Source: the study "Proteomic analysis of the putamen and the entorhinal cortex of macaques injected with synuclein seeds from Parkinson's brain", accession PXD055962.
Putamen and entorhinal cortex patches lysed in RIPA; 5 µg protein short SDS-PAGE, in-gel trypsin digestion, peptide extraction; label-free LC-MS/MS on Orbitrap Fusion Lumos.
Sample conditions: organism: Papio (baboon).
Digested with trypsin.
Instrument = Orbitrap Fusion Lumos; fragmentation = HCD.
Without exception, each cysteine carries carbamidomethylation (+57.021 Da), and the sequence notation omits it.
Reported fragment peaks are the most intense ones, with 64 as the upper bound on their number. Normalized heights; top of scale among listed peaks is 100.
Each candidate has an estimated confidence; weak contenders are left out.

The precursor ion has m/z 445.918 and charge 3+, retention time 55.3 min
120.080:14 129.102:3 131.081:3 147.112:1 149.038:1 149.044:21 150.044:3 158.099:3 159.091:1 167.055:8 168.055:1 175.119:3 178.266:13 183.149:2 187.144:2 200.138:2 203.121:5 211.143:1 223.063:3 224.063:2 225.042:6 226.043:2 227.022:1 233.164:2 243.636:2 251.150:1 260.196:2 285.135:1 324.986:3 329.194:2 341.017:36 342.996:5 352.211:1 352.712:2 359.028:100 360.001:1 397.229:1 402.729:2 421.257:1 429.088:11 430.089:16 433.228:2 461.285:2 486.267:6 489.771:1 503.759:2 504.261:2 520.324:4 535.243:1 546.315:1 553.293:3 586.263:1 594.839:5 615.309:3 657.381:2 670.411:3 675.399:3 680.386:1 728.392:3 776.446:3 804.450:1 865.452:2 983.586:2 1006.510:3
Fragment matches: 120.080: imm F; 175.119: y1; 243.636: y4^2; 433.228: y7^2; 486.267: y4; 489.771: y8^2; 546.315: y9^2; 594.839: y10^2; 615.309: y5; 728.392: y6; 865.452: y7
Candidate peptides:
1. FPILHLEPVDR: fairly high
Modifications: none; Matched intensity: 12%; Backbone bonds with an ion: 8 of 10; From protein: Myosin-9 (MYH9, A0A2I3M0W4); Neutral mass: 1334.732 Da